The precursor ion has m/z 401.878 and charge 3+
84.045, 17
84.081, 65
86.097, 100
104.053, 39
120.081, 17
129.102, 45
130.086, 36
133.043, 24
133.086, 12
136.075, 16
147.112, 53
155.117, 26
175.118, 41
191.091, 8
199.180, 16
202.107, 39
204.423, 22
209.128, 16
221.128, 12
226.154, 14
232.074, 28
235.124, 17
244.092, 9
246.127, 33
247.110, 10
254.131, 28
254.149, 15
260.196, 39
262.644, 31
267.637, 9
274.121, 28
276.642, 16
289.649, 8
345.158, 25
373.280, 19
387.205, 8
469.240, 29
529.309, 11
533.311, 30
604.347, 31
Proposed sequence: [Delta:H(2)C(2)]-AKQDMAC[Carbamidomethyl]LLK, probability 80%
Observed mass: 1202.612 Da
Fragment annotation:
- 147.112: y1 +K
- 260.196: y2 +L
- 373.280: y3 +L
- 533.311: y4 +C[Carbamidomethyl]
- 604.347: y5 +A
- 226.154: b2 +[Delta:H(2)C(2)]-AK
- 469.240: b4 +QD
- 235.124: b4++
- 129.102: y1-H2O
- 130.086: y1-NH3
- 209.128: b2-NH3
- 232.074: internal-AC[Carbamidomethyl]
- 244.092: internal-QD
- 246.127: internal-C[Carbamidomethyl]L-CO
- 274.121: internal-C[Carbamidomethyl]L
- 345.158: internal-AC[Carbamidomethyl]L
- 387.205: internal-C[Carbamidomethyl]LL
- 84.045: immonium Q-NH3
- 84.081: immonium K-NH3
- 86.097: immonium L/I
- 104.053: immonium M
- 133.043: immonium C(cam)

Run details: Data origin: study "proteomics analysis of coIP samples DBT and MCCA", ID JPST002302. The biological material was derived from Mus musculus. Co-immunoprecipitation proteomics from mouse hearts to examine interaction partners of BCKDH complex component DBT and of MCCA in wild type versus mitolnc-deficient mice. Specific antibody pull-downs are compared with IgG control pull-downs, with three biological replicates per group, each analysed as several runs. Sample details: treatment: anti-MCCA antibody pull-down. Proteolysis: trypsin. MS instrument: Q Exactive | fragmentation: HCD.